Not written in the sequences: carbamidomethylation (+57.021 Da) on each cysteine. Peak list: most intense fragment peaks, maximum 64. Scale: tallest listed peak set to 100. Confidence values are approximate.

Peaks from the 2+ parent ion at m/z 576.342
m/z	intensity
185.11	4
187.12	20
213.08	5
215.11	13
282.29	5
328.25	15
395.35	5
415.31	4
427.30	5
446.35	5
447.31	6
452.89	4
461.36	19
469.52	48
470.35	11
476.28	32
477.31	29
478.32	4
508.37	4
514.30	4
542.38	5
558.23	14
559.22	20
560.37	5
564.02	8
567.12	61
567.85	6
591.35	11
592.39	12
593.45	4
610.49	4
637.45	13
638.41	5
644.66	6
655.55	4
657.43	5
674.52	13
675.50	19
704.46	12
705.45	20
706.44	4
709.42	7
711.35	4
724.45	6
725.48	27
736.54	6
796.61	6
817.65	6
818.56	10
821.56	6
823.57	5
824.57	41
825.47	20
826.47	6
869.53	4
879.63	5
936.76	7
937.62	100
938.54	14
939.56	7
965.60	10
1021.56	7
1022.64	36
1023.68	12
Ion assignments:
mz,ion
187.12,a2
215.11,b2
328.25,b3
427.30,b4
469.52,y9^2
542.38,b5
567.12,parent-H2O^2
592.39,y6-H2O
610.49,y6
637.45,b6-H2O
638.41,b6-H2O iso1
655.55,b6
725.48,y7
824.57,y8
825.47,y8 iso1
937.62,y9
938.54,y9 iso1
Best match: TIIVDLDGAVK[+8.0142]
Confidence: high
Also possible: none in contention
Chemical formula: C45[13C]6H90N10[15N]2O17
Matched intensity: 48%
Cleavages seen: 5 of 10
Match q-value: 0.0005
From protein: Uncharacterized protein (NWMN_2048, A0A0H3KI18)

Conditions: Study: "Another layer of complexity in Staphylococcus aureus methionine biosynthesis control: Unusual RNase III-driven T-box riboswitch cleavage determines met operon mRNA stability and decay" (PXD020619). This one is from Staphylococcus aureus subsp. aureus str. Newman. The digestion used trypsin. Frag. method: CID. Expect fragment mass errors of up to 0.5 m/z.